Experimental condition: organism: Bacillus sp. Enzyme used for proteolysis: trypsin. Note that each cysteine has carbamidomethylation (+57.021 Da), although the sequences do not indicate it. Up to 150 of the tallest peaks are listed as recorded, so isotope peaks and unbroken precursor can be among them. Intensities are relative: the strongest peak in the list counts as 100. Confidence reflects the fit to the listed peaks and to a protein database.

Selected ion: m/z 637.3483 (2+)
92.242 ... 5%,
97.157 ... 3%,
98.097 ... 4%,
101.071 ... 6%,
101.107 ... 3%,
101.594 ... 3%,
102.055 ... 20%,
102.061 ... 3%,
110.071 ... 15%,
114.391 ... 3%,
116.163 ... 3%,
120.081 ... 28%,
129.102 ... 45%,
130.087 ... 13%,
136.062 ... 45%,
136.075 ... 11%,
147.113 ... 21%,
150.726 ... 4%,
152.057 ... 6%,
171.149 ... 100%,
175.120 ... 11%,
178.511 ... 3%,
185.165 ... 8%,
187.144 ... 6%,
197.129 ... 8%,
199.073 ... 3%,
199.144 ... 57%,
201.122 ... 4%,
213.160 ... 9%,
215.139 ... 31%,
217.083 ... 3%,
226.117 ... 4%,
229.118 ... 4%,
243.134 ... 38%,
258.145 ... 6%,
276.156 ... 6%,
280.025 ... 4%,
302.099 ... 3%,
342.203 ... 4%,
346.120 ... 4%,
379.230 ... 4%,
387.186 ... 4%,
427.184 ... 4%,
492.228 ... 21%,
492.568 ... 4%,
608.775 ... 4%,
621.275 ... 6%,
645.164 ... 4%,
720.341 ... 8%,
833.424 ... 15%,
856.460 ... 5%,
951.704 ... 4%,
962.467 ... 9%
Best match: VVIELVESEEK
Match probability: 99%
Alternatives: none in contention
Modifications: none
Calculated mass: 1272.6813 Da
Explained intensity: 68%
Neutral mass: 1272.682 Da
Peaks accounted for:
- 101.107: immonium K
- 102.055: immonium E
- 129.102: y1-18
- 130.087: y1-17
- 147.113: y1
- 171.149: a2
- 185.165: VI-28 internal
- 199.073: ES-18 internal
- 199.144: b2
- 201.122: VE-28 internal
- 213.160: VI internal
- 215.139: IE-28 internal
- 217.083: ES internal
- 229.118: VE internal
- 243.134: IE internal
- 258.145: y2-18
- 276.156: y2
- 342.203: VIE internal
- 387.186: y3-18
- 492.228: y4
- 621.275: y5
- 720.341: y6
- 833.424: y7
- 962.467: y8